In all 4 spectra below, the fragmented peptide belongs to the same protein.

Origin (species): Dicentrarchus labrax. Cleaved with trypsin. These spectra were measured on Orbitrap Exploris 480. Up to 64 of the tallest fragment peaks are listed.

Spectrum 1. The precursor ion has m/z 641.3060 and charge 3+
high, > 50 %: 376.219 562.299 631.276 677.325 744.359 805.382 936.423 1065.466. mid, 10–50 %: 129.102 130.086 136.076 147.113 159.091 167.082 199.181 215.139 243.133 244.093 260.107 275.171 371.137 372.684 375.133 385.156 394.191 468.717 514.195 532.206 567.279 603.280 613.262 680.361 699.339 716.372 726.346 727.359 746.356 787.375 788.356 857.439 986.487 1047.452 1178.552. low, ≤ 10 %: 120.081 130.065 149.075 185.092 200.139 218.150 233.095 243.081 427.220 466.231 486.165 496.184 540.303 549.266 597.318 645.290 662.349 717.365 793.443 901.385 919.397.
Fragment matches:
  147.113 y1 +K
  218.150 y2 +A
  275.171 y3 +G
  376.219 y4 +T
  562.299 y5 +W
  677.325 y6 +D
  805.382 y7 +Q
  936.423 y8 +M
  468.717 y8^2
  1065.466 y9 +E
  1178.552 y10 +I
  532.206 b5
  631.276 b6 +V
  744.359 b7 +L
  857.439 b8 +I
  986.487 b9 +E
  129.102 y1-H2O
  130.086 y1-NH3
  200.139 y2-H2O
  787.375 y7-H2O
  788.356 y7-NH3
  394.191 y7-H2O^2
  919.397 y8-NH3
  1047.452 y9-H2O
  385.156 b4-H2O
  514.195 b5-H2O
  567.279 b6-CH4SO
  613.262 b6-H2O
  680.361 b7-CH4SO
  726.346 b7-H2O
  793.443 b8-CH4SO
  603.280 a6
  215.139 internal IE-CO
  243.133 internal IE
  244.093 internal QD
  260.107 internal MQ
  375.133 internal MQD
  427.220 internal PTEV
  540.303 internal PTEVL
  159.091 imm W
Likeliest peptide: M[Oxidation]GPTEVLIEMQDWTGAK
Reliability: firm, 99%
Alternatives: n/a

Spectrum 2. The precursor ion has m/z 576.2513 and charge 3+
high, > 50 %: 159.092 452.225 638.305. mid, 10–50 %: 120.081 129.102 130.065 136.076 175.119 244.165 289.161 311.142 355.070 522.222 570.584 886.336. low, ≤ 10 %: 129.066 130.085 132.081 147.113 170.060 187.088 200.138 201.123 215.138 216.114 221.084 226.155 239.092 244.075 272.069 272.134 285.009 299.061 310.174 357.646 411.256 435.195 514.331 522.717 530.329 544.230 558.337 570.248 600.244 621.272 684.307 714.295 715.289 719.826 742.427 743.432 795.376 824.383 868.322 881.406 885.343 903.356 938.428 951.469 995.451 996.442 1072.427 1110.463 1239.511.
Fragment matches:
  175.119 y1 +R
  289.161 y2 +N
  452.225 y3 +Y
  638.305 y4 +W
  824.383 y5 +W
  881.406 y6 +G
  938.428 y7 +G
  995.451 y8 +G
  1110.463 y9 +D
  1239.511 y10 +E
  684.307 y11^2 +K
  719.826 y12^2 +A
  903.356 b9
  272.134 y2-NH3
  435.195 y3-NH3
  621.272 y4-NH3
  311.142 y4-NH3^2
  272.069 b2-NH3
  600.244 b5-NH3
  714.295 b6-H2O
  357.646 b6-H2O^2
  885.343 b9-H2O
  886.336 b9-NH3
  1072.427 b10-NH3
  570.248 parent-H2O^3
  570.584 parent-NH3^3
  200.138 internal AK
  136.076 imm Y
  159.092 imm W
Likeliest peptide: QC[Carbamidomethyl]AKEDGGGWWYNR
Reliability: firm, 99%
Alternatives: n/a

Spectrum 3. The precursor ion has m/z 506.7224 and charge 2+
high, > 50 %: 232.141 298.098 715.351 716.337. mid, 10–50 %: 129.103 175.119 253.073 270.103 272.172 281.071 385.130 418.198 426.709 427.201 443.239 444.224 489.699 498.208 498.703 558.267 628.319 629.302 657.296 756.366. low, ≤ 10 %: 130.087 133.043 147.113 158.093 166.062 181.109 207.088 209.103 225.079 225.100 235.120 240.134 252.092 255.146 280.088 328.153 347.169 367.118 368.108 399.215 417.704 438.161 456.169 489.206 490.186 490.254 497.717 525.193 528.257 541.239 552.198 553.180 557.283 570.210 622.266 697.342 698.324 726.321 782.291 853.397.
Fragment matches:
  175.119 y1 +R
  232.141 y2 +G
  443.239 y4 +PN
  557.283 y5 +N
  628.319 y6 +A
  715.351 y7 +S
  426.709 y8^2 +H
  298.098 b2 +C[Carbamidomethyl]H
  385.130 b3 +S
  456.169 b4 +A
  570.210 b5 +N
  158.093 y1-NH3
  697.342 y7-H2O
  698.324 y7-NH3
  417.704 y8-H2O^2
  418.198 y8-NH3^2
  280.088 b2-H2O
  367.118 b3-H2O
  438.161 b4-H2O
  552.198 b5-H2O
  553.180 b5-NH3
  133.043 a1
  270.103 a2
  497.717 parent-H2O^2
  498.208 parent-NH3^2
  207.088 internal HS-H2O
  225.100 internal HS
Likeliest peptide: C[Carbamidomethyl]HSANPNGR
Reliability: firm, 99%
Alternatives: n/a

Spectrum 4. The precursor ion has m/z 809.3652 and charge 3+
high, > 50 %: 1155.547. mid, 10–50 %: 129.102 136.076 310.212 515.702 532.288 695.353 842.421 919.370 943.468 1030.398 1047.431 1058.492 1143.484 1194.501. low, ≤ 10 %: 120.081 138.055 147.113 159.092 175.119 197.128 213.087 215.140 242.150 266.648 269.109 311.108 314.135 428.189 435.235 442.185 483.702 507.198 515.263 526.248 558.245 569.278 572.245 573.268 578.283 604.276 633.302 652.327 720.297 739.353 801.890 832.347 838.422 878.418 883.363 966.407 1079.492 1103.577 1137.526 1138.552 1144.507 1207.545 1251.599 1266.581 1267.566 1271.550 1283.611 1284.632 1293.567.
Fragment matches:
  175.119 y1 +R
  435.235 y3 +PY
  532.288 y4 +P
  266.648 y4^2
  695.353 y5 +Y
  842.421 y6 +F
  943.468 y7 +T
  1058.492 y8 +D
  1155.547 y9 +P
  578.283 y9^2
  1283.611 y10 +Q
  573.268 b6
  720.297 b7 +M[Oxidation]
  883.363 b8 +Y
  442.185 b8^2
  1030.398 b9 +M[Oxidation]
  515.702 b9^2
  1143.484 b10 +I
  572.245 b10^2
  1271.550 b11 +Q
  515.263 y4-NH3
  569.278 y9-H2O^2
  1266.581 y10-NH3
  633.302 y10-H2O^2
  1207.545 b11-CH4SO
  213.087 internal PD
  242.150 internal IQ
  311.108 internal M[Oxidation]Y
  314.135 internal PDT
  120.081 imm F
  136.076 imm Y
Likeliest peptide: GGKDSQM[Oxidation]YM[Oxidation]IQPDTFYPPYR
Reliability: firm, 99%
Alternatives: n/a

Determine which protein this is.
Fibrinogen beta chain (fgb, A0A8C4DSN1).

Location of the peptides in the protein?
GGKDSQMYMIQPDTFYPPYR (251-270), MGPTEVLIEMQDWTGAK (337-353), QCAKEDGGGWWYNR (425-438), CHSANPNGR (439-447).

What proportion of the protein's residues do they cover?
Sequence coverage is 12% (60 of 493 residues).